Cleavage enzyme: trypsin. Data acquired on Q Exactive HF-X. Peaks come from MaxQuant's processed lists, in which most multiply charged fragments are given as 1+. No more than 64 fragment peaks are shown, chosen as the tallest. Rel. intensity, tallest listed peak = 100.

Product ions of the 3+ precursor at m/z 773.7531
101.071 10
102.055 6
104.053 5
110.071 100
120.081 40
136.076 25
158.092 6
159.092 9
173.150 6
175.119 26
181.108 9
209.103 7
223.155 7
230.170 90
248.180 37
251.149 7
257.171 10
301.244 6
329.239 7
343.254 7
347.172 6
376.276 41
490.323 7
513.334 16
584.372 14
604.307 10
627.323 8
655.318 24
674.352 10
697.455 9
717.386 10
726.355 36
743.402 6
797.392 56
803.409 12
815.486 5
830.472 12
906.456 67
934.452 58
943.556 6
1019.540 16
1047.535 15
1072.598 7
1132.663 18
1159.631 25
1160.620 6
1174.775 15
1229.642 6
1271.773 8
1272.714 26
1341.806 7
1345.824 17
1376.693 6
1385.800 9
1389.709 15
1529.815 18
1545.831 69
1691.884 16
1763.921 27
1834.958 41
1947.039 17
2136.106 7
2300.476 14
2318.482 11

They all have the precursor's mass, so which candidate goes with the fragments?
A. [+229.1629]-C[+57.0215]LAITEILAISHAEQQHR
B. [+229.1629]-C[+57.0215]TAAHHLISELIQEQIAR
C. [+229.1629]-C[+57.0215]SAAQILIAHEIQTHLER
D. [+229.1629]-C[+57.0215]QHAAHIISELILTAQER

D, [+229.1629]-C[+57.0215]QHAAHIISELILTAQER. Matching the b and y ions to the spectrum gives 1 for A, 1 for B, 1 for C and 16 for D.

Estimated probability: 99%
Peaks accounted for:
ion	m/z
y1 +R	175.119
y5	604.307
y6 +L	717.386
y7 +I	830.472
y8 +L	943.556
y9 +E	1072.598
y10 +S	1159.631
y11 +I	1272.714
y12 +I	1385.800
b3 +[+229.1629]-C[+57.0215]QH	655.318
b4 +A	726.355
b5 +A	797.392
b6 +H	934.452
b7 +I	1047.535
b8 +I	1160.620
b10 +SE	1376.693
y1-NH3	158.092
b9-H2O	1229.642
a3	627.323
a6	906.456
a7	1019.540
immonium Q	101.071
immonium E	102.055
immonium H	110.071
intact tag	230.170